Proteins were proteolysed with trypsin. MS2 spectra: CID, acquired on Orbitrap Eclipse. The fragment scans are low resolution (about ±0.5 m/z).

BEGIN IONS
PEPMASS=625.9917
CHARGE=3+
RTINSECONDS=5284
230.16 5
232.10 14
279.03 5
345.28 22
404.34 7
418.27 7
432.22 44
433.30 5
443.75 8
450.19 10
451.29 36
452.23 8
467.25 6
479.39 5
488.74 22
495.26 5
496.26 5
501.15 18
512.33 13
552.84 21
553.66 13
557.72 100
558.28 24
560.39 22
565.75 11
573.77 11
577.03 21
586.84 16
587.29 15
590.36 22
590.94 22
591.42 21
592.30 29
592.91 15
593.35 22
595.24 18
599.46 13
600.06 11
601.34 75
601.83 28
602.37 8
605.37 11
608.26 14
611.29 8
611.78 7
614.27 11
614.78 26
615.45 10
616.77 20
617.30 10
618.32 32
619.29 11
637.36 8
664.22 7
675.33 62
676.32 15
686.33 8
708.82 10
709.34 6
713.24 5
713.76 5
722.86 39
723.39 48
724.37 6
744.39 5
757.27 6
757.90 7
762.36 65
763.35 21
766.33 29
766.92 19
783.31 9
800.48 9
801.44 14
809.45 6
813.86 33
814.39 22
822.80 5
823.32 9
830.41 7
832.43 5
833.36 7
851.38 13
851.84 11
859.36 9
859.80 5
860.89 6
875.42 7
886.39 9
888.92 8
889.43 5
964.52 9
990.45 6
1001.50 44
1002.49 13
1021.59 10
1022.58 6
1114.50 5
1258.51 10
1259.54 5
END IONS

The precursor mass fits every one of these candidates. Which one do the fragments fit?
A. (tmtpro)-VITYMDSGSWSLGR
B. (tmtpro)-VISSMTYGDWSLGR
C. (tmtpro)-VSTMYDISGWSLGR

Answer: C ((tmtpro)-VSTMYDISGWSLGR). Matches (b and y ions) = 9 for A, 8 for B and 17 for C.

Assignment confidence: secure
Peak identities: y2 = 232.10 | y3 = 345.28 | b1 = 404.34 | y4 = 432.22 | y4 M+1 = 433.30 | b7²⁺ = 557.72 | b3 = 592.30 | b8²⁺ = 601.34 | y5 = 618.32 | y5 M+1 = 619.29 | y6 = 675.33 | y6 M+1 = 676.32 | b10²⁺ = 722.86 | b4 = 723.39 | b4 M+1 = 724.37 | y7-H2O = 744.39 | y7 = 762.36 | y7 M+1 = 763.35 | b11²⁺ = 766.33 | b12-H2O²⁺ = 813.86 | b12²⁺ = 822.80 | b13²⁺ = 851.38 | y8 = 875.42 | b5 = 886.39 | y9 = 990.45 | b6 = 1001.50 | b6 M+1 = 1002.49 | b7 = 1114.50